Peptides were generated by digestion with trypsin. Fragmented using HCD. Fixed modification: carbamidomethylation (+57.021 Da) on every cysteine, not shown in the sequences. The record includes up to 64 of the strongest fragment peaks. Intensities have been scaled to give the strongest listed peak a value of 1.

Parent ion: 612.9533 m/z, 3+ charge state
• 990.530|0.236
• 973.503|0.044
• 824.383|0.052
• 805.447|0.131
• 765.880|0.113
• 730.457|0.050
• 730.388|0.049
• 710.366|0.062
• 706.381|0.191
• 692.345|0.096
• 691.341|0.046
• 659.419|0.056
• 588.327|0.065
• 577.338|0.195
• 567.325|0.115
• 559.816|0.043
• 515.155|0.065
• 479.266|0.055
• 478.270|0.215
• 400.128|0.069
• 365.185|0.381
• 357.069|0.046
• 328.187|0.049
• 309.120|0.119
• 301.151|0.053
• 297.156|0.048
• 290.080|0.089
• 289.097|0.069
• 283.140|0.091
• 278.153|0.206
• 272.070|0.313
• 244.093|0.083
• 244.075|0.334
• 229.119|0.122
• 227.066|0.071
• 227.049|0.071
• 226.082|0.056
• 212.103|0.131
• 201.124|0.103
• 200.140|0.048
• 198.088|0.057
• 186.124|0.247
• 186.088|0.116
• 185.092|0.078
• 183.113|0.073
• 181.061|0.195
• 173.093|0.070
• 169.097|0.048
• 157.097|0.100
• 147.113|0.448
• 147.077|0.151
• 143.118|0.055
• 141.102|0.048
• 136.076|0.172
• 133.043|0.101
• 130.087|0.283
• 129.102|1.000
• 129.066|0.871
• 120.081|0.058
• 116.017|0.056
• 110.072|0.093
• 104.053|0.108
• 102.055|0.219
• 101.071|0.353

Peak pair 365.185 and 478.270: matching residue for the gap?
Delta = 113.085; match: leucine or isoleucine (L/I) (residue mass 113.084).

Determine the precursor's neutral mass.
Multiplying (m/z − 1.00728) by 3 gives a neutral mass of 1835.838 Da.

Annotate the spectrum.
147.113: y1, 278.153: y2, 365.185: y3, 478.270: y4, 577.338: y5, 706.381: y6, 805.447: y7, 990.530: y9, 559.816: y10(2+), 588.327: y11(2+), 710.366: y13(2+), 290.080: b2, 129.102: y1-H2O, 130.087: y1-NH3, 973.503: y9-NH3, 765.880: y14-NH3(2+), 272.070: b2-H2O, 400.128: b3-H2O, 515.155: b4-H2O, 102.055: a1, 328.187: VEV internal, 101.071: immonium Q, 104.053: immonium M, 133.043: immonium C(cam)

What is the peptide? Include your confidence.
ECQDEGKGQVEVLSMK
Confidence in the match: 99%
Close rivals: none

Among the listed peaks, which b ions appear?
b2.

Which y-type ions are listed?
y1, y2, y3, y4, y5, y6, y7, y9, y10, y11 and y13.

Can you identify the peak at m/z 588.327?
Peak m/z 588.327 -> y11(2+): the last 11 residues (GKGQVEVLSMK), charge 2+.

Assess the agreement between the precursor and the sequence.
Taking 612.9537 as the calculated m/z, the error equals -0.7 ppm.